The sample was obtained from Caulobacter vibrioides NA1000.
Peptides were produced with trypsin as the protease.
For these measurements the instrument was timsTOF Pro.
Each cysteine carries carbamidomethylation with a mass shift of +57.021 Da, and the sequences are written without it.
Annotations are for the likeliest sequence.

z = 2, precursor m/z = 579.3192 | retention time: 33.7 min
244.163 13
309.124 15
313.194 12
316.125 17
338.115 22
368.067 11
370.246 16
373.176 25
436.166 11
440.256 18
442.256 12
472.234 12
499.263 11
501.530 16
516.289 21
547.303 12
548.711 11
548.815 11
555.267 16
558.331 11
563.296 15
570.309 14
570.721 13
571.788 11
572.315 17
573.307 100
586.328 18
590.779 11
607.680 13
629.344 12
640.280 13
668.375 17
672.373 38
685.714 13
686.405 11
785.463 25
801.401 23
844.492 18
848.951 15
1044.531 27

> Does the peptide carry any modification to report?
No, none.

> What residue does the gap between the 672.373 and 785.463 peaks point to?
Gap 113.090: leucine or isoleucine (L/I), residue mass 113.084.

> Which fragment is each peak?
b4 at 373.176 | y4-NH3 at 499.263 | y4 at 516.289 | prec-H2O(2+) at 570.309 | y5 at 573.307 | y6 at 672.373 | y7 at 785.463 | y10 at 1044.531

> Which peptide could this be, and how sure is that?
LGSDLVGINNR (0.99)